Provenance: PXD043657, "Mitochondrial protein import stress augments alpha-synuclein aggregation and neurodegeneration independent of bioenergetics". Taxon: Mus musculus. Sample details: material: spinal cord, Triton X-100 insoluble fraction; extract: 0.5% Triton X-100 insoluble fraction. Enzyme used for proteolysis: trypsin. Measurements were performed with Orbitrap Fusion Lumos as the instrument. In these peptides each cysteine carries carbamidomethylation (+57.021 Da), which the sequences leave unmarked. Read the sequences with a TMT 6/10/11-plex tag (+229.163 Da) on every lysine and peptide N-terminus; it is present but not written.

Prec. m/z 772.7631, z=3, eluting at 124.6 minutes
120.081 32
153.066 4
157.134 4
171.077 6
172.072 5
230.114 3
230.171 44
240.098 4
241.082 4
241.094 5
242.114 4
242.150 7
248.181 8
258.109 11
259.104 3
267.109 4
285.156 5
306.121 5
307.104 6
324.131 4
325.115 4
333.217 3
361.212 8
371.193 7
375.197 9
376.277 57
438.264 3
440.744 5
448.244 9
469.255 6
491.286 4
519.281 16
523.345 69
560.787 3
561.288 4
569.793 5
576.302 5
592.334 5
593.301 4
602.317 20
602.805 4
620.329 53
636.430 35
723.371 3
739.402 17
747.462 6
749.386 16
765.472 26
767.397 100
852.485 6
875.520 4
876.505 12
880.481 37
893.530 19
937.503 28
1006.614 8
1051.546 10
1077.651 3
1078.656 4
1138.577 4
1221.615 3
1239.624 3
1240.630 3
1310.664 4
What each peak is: [(120.081, "Imm-F"), (172.072, "internal-GN"), (230.114, "internal-QE-CO"), (230.171, "tag ion"), (240.098, "internal-QE-H2O"), (241.094, "internal-GNS-H2O"), (242.150, "internal-IQ"), (258.109, "internal-QE"), (259.104, "internal-GNS"), (285.156, "internal-IGN"), (333.217, "a1+"), (361.212, "b1+"), (371.193, "internal-IQE"), (376.277, "y1+"), (438.264, "y5-H2O++"), (448.244, "b2+"), (491.286, "a3+"), (519.281, "b3+"), (523.345, "y2+"), (592.334, "a4+"), (602.317, "b4-H2O+"), (620.329, "b4+"), (636.430, "y3+"), (739.402, "a5+"), (747.462, "y4-H2O+"), (749.386, "b5-H2O+"), (765.472, "y4+"), (767.397, "b5+"), (852.485, "a6+"), (875.520, "y5-H2O+"), (876.505, "y5-NH3+"), (880.481, "b6+"), (893.530, "y5+"), (937.503, "b7+"), (1006.614, "y6+"), (1051.546, "b8+"), (1077.651, "y7+"), (1078.656, "y7+ M+1"), (1138.577, "b9+"), (1221.615, "b10-H2O+"), (1239.624, "b10+"), (1240.630, "b10+ M+1"), (1310.664, "b11+")]
Top candidate: MSATFIGNSTAIQELFK
Estimated probability: 0.95
Formula: C99[13C]8H172N22[15N]2O30S
Calculated monoisotopic mass: 2315.2601 Da
Precursor error: +3.2 ppm
Measured neutral mass: 2315.267 Da
Residues whose order the peaks leave open: none